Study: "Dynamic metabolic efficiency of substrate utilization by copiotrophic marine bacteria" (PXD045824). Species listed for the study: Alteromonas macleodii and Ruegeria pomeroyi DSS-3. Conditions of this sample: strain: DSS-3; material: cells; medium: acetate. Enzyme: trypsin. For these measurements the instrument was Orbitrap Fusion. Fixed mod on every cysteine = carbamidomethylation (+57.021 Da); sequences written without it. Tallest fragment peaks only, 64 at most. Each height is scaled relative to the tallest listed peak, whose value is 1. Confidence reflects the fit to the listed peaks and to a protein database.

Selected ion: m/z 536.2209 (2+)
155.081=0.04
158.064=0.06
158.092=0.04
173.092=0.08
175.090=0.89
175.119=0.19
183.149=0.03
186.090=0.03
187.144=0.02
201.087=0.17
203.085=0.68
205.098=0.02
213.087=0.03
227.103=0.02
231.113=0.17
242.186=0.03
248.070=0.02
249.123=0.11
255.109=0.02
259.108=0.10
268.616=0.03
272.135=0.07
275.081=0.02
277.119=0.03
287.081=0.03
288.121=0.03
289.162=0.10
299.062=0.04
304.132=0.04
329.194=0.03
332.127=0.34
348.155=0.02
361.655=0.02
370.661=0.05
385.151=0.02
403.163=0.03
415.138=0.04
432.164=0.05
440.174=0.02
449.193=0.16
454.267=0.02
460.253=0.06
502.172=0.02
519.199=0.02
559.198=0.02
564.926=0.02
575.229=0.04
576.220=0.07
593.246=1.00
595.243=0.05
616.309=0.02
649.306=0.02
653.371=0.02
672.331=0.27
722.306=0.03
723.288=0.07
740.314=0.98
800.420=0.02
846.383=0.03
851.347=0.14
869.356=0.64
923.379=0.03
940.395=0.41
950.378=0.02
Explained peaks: y1 +R 175.119; y2 +N 289.162; y3 +C 449.193; y4^2+ +S 268.616; y5 +G 593.246; y6 +F 740.314; y6^2+ 370.661; y7 +E 869.356; y8 +A 940.395; b2 +MA 203.085; b3 +E 332.127; y1-NH3 158.092; y2-NH3 272.135; y3-NH3 432.164; y4-NH3 519.199; y5-H2O 575.229; y5-NH3 576.220; y5-H2O^2+ 288.121; y6-H2O 722.306; y6-NH3 723.288; y6-H2O^2+ 361.655; y7-H2O 851.347; a2 175.090; a3 304.132; internal AE-CO 173.092; internal AE 201.087; internal FG 205.098; internal SC 248.070; internal EF-CO 249.123; internal EF-H2O 259.108; internal CN 275.081; internal EF 277.119; internal AEF 348.155
Candidate peptides: {"MAEFGSCNR": "99%"}
Modified residues: only the fixed ones; Error: -0.1 ppm; Backbone bonds with an ion: 8 of 8; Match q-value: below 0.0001; Source protein: Threonine--tRNA ligase (thrS, Q5LTX8); Observed mass: 1070.427 Da